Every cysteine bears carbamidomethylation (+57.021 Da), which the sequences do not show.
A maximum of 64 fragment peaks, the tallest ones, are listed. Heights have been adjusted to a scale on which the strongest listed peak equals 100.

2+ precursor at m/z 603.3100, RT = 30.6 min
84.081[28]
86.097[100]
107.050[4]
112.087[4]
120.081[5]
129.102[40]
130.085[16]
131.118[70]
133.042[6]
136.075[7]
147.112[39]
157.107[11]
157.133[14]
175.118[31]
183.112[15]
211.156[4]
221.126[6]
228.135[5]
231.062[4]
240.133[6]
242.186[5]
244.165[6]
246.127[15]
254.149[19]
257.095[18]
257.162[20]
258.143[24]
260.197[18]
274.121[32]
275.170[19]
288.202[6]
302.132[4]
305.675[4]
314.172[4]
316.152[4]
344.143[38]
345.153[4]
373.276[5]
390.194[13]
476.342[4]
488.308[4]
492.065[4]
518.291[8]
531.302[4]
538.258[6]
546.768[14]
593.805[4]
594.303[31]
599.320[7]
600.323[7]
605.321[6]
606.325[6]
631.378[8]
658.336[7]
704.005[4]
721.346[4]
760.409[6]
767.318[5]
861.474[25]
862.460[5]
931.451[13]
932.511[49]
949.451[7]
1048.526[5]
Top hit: LCATELKDQK (99%)
Modified residues: only the fixed ones | Molecular formula: C50H88N14O18S | Calculated mass: 1204.6122 Da | Precursor error: -5.6 ppm | Explained intensity: 57% | Protein: Glutamine--fructose-6-phosphate aminotransferase [isomerizing] (GFA1, P14742) | Residues the ladder does not order: none
Explained peaks:
m/z 86.097: imm L/I
m/z 932.511: y8
m/z 129.102: y1-18
m/z 147.112: y1
m/z 274.121: b2
m/z 594.303: prec-18^2
m/z 84.081: imm K-17
m/z 861.474: y7
m/z 258.143: y2-17
m/z 257.162: y2-18
m/z 275.170: y2
m/z 130.085: y1-17
m/z 246.127: a2
m/z 546.768: y9^2
m/z 931.451: b8
m/z 390.194: y3
m/z 518.291: y4
m/z 631.378: y5
m/z 760.409: y6
m/z 538.258: y9-17^2
m/z 133.042: imm C(cam)
m/z 242.186: int(LK)
m/z 302.132: int(ATE)
m/z 345.153: b3

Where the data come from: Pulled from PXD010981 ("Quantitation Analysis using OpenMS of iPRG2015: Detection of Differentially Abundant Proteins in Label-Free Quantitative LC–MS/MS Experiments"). The origin of the sample is Saccharomyces cerevisiae. Sample details: strain: S288c (ATCC 204508); material: tryptic digest of whole cells with spiked-in protein digests; spike-in mixture: sample 1. Proteins were digested with trypsin. Instrument: Q Exactive (fragmentation by HCD).